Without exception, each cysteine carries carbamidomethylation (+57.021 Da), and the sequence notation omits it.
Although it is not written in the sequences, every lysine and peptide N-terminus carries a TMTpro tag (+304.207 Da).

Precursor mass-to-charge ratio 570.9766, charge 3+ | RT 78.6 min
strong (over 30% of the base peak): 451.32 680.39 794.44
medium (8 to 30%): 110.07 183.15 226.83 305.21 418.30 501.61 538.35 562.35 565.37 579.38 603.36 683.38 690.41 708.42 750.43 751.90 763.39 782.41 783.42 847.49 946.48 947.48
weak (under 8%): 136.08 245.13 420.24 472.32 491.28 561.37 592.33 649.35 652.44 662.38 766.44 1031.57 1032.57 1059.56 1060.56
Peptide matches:
#1 DATGNTPFMLIAR: high, 90%
Mods: only the fixed ones
Theoretical neutral mass: 1709.9095 Da
Residues whose order the peaks leave open: L10-R13
Assigned peaks: 472.32 (y_4), 603.36 (y_5), 750.43 (y_6), 847.49 (y_7), 420.24 (b_1), 491.28 (b_2), 592.33 (b_3), 649.35 (b_4), 763.39 (b_5), 305.21 (whole tag)

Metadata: The sample was digested using trypsin. The instrument was Orbitrap Fusion Lumos.